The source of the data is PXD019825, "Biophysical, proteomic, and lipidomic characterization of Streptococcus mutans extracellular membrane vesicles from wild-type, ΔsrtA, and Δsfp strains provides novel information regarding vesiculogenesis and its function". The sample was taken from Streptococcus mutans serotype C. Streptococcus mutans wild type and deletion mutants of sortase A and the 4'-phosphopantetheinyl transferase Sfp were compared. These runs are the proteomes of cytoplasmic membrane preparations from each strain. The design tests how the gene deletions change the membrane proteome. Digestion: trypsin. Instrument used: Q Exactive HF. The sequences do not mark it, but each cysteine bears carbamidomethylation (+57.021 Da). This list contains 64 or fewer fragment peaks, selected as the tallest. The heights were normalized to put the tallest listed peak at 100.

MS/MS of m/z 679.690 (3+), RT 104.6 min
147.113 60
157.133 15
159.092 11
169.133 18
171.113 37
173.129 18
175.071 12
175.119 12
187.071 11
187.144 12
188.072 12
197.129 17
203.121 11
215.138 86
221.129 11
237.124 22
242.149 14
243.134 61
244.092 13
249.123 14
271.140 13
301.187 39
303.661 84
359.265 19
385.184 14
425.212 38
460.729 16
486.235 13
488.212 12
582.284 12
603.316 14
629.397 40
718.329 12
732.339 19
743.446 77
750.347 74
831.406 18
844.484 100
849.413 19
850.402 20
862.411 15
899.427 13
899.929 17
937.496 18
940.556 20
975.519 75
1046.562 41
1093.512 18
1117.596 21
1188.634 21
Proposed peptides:
#1 IEAGTFMVAAAMTNGNVLVK (secure, 99%)
PTMs: none
Elemental formula: C89H149N23O27S2
Monoisotopic mass: 2036.0435 Da
Share of listed intensity explained: 61%
Taxon: Streptococcus mutans
Neutral mass: 2036.048 Da
Marked peaks:
y1	147.113
internal-VA	171.113
a2	215.138
internal-TF-CO	221.129
internal-VAA	242.149
b2	243.134
internal-TF	249.123
internal-GNV	271.140
y3	359.265
internal-NGNV	385.184
y6	629.397
b7-H2O	732.339
y7	743.446
b7	750.347
b8-H2O	831.406
y8	844.484
b8	849.413
y9	975.519
y10	1046.562
y11	1117.596
y12	1188.634